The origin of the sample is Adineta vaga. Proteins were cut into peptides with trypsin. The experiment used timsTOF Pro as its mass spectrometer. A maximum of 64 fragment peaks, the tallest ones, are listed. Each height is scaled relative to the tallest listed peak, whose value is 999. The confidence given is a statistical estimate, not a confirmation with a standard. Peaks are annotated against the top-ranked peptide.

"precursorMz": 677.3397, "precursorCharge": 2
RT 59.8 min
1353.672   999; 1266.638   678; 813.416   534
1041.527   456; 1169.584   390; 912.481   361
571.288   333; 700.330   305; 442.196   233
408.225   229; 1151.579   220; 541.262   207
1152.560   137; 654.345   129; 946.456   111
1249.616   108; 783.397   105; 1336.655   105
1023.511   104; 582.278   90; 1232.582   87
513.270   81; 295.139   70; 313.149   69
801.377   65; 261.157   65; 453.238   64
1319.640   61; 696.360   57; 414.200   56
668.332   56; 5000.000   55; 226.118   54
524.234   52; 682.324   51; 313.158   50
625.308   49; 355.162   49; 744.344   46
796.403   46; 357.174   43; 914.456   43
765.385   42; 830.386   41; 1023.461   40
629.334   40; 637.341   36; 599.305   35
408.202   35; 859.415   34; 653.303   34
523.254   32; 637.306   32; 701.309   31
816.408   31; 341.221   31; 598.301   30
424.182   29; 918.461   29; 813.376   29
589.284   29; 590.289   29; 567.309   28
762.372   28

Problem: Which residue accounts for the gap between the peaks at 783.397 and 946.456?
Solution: Here the gap is 163.059, a match for tyrosine (Y) with its residue mass of 163.063.

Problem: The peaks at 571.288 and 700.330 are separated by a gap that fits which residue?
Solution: They sit 129.042 apart, and that matches glutamate (E) (residue mass 129.043).

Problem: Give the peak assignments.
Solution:
226.118 → internal PQ
261.157 → y2
295.139 → b3-H2O
313.149 → b3
355.162 → internal PQE
357.174 → internal QEV
408.225 → y3
414.200 → a4
424.182 → b4-H2O
442.196 → b4
513.270 → a5
523.254 → b5-H2O
524.234 → b5-NH3
541.262 → b5
571.288 → y4
625.308 → y10-NH3²⁺
654.345 → b6
668.332 → precursor-H2O²⁺
682.324 → y5-H2O
696.360 → internal PQEVLE
700.330 → y5
765.385 → b7-H2O
783.397 → b7
813.416 → y6
912.481 → y7
918.461 → a8
946.456 → b8
1023.511 → y8-H2O
1041.527 → y8
1151.579 → y9-H2O
1152.560 → y9-NH3
1169.584 → y9
1249.616 → y10-NH3
1266.638 → y10
1353.672 → precursor

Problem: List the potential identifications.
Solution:
- SPQEVLEYFNK | secure, 99%

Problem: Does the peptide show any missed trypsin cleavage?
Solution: None present.

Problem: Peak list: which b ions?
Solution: b3, b4, b5, b6, b7 and b8.